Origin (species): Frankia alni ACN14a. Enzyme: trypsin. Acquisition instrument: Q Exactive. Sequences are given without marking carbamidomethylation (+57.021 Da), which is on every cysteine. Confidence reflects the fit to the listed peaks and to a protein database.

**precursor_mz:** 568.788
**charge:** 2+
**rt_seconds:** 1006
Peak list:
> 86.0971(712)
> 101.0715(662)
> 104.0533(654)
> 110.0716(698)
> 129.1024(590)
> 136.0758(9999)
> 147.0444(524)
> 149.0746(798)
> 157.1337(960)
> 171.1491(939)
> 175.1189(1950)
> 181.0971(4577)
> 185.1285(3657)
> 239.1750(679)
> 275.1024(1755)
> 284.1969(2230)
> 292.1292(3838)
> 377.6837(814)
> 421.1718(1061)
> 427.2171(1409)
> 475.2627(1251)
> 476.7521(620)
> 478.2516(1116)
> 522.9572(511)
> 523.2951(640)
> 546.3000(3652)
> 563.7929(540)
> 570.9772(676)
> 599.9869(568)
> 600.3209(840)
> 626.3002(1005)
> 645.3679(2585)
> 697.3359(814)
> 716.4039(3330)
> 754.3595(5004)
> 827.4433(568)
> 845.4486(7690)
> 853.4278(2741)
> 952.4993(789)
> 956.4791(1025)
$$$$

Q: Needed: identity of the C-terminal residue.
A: Arginine (R).

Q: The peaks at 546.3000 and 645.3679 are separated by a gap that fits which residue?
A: The interval measures 99.0679 and matches valine (V), residue mass 99.0684.

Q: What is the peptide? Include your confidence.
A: YQEAVATAQR [almost certain, 99%]

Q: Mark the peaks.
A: 175.1189 y1, 475.2627 y4, 546.3000 y5, 645.3679 y6, 716.4039 y7, 845.4486 y8, 292.1292 b2, 421.1718 b3, 827.4433 y8-H2O, 956.4791 y9-NH3, 478.2516 y9-H2O++, 275.1024 b2-NH3, 101.0715 imm(Q), 136.0758 imm(Y)
Apparently also in the isolation window: LAVVGAGQHER, charge 2, m/z 568.81; its peaks: 185.1285 b2, 284.1969 b3, 626.3002 y5, 697.3359 y6, 754.3595 y7, 853.4278 y8, 952.4993 y9